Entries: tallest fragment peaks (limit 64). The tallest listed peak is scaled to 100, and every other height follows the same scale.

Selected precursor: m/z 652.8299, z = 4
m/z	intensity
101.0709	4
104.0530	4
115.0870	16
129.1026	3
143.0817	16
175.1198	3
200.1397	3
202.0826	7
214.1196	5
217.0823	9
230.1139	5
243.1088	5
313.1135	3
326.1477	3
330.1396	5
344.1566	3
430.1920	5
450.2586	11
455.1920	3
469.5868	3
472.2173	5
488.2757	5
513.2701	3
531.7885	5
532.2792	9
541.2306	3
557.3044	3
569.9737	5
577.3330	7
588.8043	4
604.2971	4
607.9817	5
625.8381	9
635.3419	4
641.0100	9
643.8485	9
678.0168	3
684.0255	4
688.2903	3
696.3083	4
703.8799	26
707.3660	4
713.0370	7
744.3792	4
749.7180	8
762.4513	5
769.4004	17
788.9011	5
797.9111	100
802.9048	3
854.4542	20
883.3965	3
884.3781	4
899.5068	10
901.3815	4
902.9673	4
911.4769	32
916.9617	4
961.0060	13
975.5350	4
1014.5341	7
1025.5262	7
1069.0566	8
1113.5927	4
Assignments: 101.07 is immonium Q; 104.05 is immonium M; 115.09 is a2+; 143.08 is b2+; 175.12 is y1+; 202.08 is int SN; 214.12 is int VN; 217.08 is int SE; 230.11 is b3+; 243.11 is int NQ; 326.15 is b4-H2O+; 330.14 is int SNQ; 344.16 is b4+; 430.19 is int SEVN; 450.26 is y8++; 455.19 is b5-NH3+; 469.59 is y13+++; 472.22 is b5+; 513.27 is y14+++; 532.28 is y15+++; 541.23 is b6-H2O+; 557.30 is y10++; 569.97 is y16+++; 577.33 is y5+; 607.98 is y17+++; 625.84 is y11++; 641.01 is y18+++; 684.03 is y19+++; 688.29 is b7+; 703.88 is y13++; 713.04 is y20+++; 762.45 is y7+; 769.40 is y14++; 788.90 is y15-H2O++; 797.91 is y15++; 854.45 is y16++; 883.40 is b9-H2O+; 884.38 is b9-NH3+; 899.51 is y8+; 902.97 is y17-NH3++; 911.48 is y17++; 961.01 is y18++; 1014.53 is y9+; 1025.53 is y19++; 1069.06 is y20++; 1113.59 is y10+
Top candidate: AASNQSEVNIGMVGHVDHGKTSLTR
Confidence: 0.99
Elemental formula: C107H178N36O38S
Error: +3.1 ppm
Explained intensity: 85%
Organism: Methanococcus maripaludis
Order not fixed by the main ion series: V13-G14, G19-K20, T21-T24

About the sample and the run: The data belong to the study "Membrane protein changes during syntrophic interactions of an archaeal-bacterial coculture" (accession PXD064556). Organisms in this study: Nitratidesulfovibrio vulgaris str. Hildenborough and Methanococcus maripaludis S2. Recorded for this sample: treatment: monoculture; material: whole cells; medium: CCMA medium, anaerobic, 37 °C; time: stationary phase. Enzymatic digestion was performed using trypsin. Acquired on Orbitrap Exploris 480 with HCD.